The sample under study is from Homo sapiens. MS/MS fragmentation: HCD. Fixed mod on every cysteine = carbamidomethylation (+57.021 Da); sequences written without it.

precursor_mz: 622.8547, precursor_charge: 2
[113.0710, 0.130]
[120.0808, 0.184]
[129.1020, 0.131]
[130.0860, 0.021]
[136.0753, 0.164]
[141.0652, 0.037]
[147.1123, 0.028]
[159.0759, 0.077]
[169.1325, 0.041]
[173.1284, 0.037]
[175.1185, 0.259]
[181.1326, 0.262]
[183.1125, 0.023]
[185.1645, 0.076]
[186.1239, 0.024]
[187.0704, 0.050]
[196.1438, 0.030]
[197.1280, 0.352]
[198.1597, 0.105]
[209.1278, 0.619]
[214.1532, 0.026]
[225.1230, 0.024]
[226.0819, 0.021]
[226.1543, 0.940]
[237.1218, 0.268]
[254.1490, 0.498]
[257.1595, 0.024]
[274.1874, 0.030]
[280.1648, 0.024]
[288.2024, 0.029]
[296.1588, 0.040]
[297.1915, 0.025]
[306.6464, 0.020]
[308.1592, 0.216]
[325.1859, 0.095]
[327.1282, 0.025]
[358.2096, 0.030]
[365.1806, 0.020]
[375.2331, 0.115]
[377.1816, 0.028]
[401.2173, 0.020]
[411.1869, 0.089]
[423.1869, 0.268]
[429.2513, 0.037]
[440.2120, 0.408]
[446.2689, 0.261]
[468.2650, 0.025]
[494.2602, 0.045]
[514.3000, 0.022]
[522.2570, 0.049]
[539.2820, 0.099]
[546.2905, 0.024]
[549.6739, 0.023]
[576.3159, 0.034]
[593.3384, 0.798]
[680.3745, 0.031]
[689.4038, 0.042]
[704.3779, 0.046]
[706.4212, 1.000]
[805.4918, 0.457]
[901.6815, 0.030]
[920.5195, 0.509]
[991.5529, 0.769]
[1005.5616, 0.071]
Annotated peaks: 175.1185 y1+ +R | 274.1874 y2+ +V | 375.2331 y3+ +T | 446.2689 y4+ +A | 593.3384 y5+ +F | 706.4212 y6+ +I | 805.4918 y7+ +V | 920.5195 y8+ +D | 991.5529 y9+ +A | 257.1595 y2-NH3+ | 358.2096 y3-NH3+ | 576.3159 y5-NH3+ | 159.0759 internal AD-CO | 187.0704 internal AD | 120.0808 immonium F
Peptide: RPADVIFATVR
Match confidence: highly likely
Could also be: PRADVIFATVR [less likely]
Mods: none
Precursor neutral mass: 1243.695 Da
Stretches of unproven order: R1-P2